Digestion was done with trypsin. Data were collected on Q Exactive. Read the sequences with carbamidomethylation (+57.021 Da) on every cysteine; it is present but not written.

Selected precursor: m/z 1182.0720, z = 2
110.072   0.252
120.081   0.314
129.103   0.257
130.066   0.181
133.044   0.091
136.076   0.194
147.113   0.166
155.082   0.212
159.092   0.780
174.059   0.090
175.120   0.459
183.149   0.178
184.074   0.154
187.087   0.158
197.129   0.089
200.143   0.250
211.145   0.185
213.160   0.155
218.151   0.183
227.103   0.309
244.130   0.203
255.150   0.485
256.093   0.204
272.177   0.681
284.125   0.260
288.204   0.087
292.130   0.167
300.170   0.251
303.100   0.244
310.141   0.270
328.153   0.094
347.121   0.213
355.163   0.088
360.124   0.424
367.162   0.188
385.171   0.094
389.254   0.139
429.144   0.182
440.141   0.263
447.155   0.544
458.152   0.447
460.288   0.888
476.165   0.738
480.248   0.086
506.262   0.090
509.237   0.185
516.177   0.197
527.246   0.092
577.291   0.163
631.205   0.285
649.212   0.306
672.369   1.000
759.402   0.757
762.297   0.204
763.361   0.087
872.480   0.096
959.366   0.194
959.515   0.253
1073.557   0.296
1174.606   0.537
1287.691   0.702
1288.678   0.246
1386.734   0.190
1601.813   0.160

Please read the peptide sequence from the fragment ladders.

A neutral mass of 2362.129 Da follows from the precursor at m/z 1182.0720 with charge 2+.

The y series goes from the C-terminus, and its starting value is water plus a proton (19.018):
y1 175.120: +156.102 = R
y2 288.204: +113.084 = L/I
y3 389.254: +101.050 = T
y4 460.288: +71.034 = A
y6 672.369: +212.081 = possibly D + P (order not shown)
y7 759.402: +87.033 = S
y8 872.480: +113.078 = L/I
y9 959.515: +87.035 = S
y10 1073.557: +114.042 = N
y11 1174.606: +101.049 = T
y12 1287.691: +113.085 = L/I
Subtract the last y ion from the whole peptide (MH+): 1075.45 = an unassigned stretch

b series | from N-terminus | start H+ (1.007):
b1 174.059: +173.052 = M with the terminal +42.01
b2 303.100: +129.041 = E
b3 360.124: +57.024 = G
b4 447.155: +87.031 = S
b6 649.212: +202.057 = possibly D + S (order not shown)
b7 762.297: +113.085 = L/I

The complement of y 1287.691 lies 314.16 from b 762.297: possibly K + W, or Q + W (order not shown)

The steps fix [Acetyl]-MEGS[gap 202.057]L[gap 314.16]LTNSLS[gap 212.081]ATLR, where a mass stands for residues that they leave open. L is written for L/I.

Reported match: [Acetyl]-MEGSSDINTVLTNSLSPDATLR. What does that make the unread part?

The gap of 202.057 is SD, calculated 202.059.
The gap of 314.16 is NTV, calculated 314.159.
The gap of 212.081 is PD, calculated 212.080.
Peptide mass: 2362.132 Da (calculated).

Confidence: confident, 99%
Ion assignments: y6 = 672.369; y4 = 460.288; y7 = 759.402; y12 = 1287.691; b4 = 447.155; y11 = 1174.606; y1 = 175.120; b3 = 360.124; b6 = 649.212; y10 = 1073.557; b6-H2O = 631.205; internal-PDA = 284.125; y9 = 959.515; b2 = 303.100; internal-GSSD = 347.121; b7 = 762.297; b5-H2O = 516.177; b9-H2O = 959.366; b4-H2O = 429.144; internal-VL = 213.160; y3 = 389.254; y8 = 872.480; internal-PDAT = 385.171; b1 = 174.059; y2 = 288.204